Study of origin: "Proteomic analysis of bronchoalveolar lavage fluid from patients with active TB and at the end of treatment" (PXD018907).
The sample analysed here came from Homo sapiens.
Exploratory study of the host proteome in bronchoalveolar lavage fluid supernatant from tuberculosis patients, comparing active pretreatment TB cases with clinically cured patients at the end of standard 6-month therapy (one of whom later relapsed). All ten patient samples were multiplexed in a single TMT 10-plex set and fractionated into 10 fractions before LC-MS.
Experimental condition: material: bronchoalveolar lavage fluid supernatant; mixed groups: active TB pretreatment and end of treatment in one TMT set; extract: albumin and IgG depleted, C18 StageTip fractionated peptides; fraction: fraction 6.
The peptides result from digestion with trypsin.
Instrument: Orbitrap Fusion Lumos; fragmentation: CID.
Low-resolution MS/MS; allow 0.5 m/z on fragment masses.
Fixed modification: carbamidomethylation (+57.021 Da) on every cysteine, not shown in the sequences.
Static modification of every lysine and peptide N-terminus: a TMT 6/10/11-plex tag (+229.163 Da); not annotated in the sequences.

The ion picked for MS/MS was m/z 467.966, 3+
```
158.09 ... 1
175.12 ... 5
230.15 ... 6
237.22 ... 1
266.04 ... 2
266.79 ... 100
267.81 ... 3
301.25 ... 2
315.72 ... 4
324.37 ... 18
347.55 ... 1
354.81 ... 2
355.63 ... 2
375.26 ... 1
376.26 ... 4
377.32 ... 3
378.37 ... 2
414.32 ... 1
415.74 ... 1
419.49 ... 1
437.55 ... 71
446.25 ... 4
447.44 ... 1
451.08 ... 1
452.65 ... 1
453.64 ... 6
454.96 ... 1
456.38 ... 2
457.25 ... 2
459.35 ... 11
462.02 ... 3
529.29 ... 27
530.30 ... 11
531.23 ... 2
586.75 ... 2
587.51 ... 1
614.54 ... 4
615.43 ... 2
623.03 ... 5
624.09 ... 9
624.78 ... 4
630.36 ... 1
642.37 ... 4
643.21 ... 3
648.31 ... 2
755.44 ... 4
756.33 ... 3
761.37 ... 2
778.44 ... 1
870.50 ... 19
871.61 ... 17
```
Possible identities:
1. ALDLIN[Deamidated]KR - 99%
Taxon: Homo sapiens | Measured neutral mass: 1400.876 Da
Peak annotations:
- y(1), 175.12
- y(2)++, 266.79
- y(3)++ or y(6)-H2O+++, 324.37
- y(5)++, 437.55
- parent-H2O+++, 462.02
- b(3), 529.29
- b(3) M+1, 530.30
- b(7)++, 614.54
- b(4), 642.37
- b(5), 755.44
- b(6), 870.50